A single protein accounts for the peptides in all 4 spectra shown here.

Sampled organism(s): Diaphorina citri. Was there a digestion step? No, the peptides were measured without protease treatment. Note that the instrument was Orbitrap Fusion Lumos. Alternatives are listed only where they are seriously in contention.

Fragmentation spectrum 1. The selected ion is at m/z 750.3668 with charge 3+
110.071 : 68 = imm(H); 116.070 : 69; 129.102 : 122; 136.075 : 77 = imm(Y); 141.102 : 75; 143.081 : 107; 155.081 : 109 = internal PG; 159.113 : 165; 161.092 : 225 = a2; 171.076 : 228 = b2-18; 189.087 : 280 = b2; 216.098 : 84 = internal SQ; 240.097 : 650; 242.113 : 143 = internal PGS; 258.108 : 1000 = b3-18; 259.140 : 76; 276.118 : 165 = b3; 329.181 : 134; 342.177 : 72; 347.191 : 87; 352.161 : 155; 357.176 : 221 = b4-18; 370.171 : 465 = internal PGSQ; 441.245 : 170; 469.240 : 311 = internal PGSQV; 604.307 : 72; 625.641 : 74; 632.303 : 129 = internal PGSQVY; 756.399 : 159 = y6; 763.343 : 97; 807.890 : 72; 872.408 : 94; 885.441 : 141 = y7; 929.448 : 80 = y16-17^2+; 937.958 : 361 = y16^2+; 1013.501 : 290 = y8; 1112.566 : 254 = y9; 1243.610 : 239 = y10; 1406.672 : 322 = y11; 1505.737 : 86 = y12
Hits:
1) TSSVPGSQVYMVQETRTHEI 99%

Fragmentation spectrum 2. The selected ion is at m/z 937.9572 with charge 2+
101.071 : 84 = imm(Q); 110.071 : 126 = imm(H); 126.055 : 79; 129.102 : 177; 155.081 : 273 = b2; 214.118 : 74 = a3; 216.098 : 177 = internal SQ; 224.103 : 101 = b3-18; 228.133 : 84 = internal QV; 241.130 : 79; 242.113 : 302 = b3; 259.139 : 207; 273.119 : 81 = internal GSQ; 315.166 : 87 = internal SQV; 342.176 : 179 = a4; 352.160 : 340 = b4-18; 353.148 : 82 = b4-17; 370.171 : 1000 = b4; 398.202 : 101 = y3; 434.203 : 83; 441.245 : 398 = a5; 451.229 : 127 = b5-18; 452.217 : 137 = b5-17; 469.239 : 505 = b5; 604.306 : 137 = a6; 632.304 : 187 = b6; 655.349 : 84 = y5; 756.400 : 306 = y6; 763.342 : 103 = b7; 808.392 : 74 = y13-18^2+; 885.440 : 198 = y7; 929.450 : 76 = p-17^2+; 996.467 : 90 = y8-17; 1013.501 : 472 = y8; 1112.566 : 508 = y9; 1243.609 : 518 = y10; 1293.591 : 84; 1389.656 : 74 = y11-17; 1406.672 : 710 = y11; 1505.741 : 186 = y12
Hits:
1) PGSQVYMVQETRTHEI 98%

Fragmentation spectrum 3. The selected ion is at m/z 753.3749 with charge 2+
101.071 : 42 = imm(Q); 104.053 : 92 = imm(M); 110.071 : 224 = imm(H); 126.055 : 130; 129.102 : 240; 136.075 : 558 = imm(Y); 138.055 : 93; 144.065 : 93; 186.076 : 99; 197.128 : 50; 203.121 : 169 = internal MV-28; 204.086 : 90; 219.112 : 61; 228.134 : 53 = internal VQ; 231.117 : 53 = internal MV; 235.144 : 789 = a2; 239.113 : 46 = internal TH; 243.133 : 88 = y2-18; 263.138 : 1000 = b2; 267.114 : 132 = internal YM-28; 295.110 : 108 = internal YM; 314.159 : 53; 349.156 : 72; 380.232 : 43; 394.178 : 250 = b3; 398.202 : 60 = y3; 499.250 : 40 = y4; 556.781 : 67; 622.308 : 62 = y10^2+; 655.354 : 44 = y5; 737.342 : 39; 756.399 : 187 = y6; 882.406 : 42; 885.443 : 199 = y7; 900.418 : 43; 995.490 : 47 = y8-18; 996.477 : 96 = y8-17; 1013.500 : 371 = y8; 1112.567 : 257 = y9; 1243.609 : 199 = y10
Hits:
1) VYMVQETRTHEI 99%

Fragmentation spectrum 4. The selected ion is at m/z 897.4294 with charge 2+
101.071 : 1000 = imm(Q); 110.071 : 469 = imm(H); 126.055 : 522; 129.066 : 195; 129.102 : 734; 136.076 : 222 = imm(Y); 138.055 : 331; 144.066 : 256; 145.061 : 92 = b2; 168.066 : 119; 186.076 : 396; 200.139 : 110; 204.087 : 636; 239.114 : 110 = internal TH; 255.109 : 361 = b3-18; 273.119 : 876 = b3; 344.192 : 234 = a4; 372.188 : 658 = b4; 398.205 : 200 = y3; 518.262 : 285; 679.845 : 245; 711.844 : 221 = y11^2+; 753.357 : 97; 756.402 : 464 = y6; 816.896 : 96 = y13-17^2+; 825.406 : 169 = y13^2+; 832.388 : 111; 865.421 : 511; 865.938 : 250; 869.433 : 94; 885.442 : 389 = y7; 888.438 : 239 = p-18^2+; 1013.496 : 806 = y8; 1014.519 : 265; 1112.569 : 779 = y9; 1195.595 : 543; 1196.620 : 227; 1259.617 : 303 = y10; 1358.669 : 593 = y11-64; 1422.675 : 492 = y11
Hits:
1) GSQVYM[Oxidation]VQETRTHEI 99%

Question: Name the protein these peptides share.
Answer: Paramyosin, long form (LOC103508718, A0A3Q0IRX6).

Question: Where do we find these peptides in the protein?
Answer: TSSVPGSQVYMVQETRTHEI (1330-1349), PGSQVYMVQETRTHEI (1334-1349), GSQVYMVQETRTHEI (1335-1349), VYMVQETRTHEI (1338-1349).

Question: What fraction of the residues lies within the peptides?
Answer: 1%, that is 20 of 1349 residues.